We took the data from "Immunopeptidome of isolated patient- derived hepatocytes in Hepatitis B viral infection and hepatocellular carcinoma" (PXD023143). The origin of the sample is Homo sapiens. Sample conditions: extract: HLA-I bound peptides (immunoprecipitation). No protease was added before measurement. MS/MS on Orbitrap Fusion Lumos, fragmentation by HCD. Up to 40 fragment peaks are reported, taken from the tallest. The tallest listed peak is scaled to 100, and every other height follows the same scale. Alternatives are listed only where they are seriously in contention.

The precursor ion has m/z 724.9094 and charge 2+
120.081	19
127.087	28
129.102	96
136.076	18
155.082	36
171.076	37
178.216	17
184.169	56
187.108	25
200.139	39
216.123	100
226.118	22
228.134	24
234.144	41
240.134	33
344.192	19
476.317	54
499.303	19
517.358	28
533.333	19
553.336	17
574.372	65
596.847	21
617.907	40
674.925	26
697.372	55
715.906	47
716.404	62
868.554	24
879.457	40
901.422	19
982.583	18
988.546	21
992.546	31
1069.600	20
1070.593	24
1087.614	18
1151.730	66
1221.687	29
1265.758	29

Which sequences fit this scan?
{"QVTKLFAEAVQKS": "very strong, 99%"}

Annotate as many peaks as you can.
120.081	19 imm. F
127.087	28 ?
129.102	96 ?
136.076	18 ?
155.082	36 ?
171.076	37 ?
178.216	17 ?
184.169	56 ?
187.108	25 ?
200.139	39 a2
216.123	100 ?
226.118	22 ?
228.134	24 b2
234.144	41 y2
240.134	33 ?
344.192	19 y3-H2O
476.317	54 ?
499.303	19 ?
517.358	28 ?
533.333	19 ?
553.336	17 b5-NH3
574.372	65 ?
596.847	21 ?
617.907	40 ?
674.925	26 ?
697.372	55 ?
715.906	47 prec-H2O^2
716.404	62 prec-H2O^2 13C
868.554	24 ?
879.457	40 y8
901.422	19 ?
982.583	18 ?
988.546	21 b9
992.546	31 y9
1069.600	20 b10-H2O
1070.593	24 b10-NH3
1087.614	18 b10
1151.730	66 ?
1221.687	29 y11
1265.758	29 ?